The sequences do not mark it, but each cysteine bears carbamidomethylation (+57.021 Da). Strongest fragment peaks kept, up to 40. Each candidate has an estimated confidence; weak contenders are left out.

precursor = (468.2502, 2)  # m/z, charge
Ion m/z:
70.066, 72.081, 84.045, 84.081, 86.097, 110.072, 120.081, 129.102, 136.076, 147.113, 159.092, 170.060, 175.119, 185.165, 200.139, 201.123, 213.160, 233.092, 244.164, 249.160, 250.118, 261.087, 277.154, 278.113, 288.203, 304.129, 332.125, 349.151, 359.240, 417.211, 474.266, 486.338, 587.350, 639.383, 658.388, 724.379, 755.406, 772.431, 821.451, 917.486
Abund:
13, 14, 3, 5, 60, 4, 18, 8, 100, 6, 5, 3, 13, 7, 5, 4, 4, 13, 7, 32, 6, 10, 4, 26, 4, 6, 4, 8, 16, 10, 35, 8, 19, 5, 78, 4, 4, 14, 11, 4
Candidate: YNALDALR, high, 99%
Formula: C41H66N12O13
Calculated mass: 934.4872 Da
Error: -1.5 ppm
Explained intensity: 66%
Backbone bonds with an ion: 7 of 7
Assignments: 86.10: imm(L/I); 136.08: imm(Y); 175.12: y1; 250.12: a2; 261.09: b2-NH3; 278.11: b2; 288.20: y2; 332.13: b3-NH3; 349.15: b3; 359.24: y3; 474.27: y4; 587.35: y5; 658.39: y6; 755.41: y7-NH3; 772.43: y7

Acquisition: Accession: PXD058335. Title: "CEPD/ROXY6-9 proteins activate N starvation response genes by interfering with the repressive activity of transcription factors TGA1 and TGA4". Organism of origin: Arabidopsis thaliana. Enzyme: trypsin. Measured on Q Exactive HF. Processing: isotope clusters collapsed and converted to charge 1; other peaks left as measured.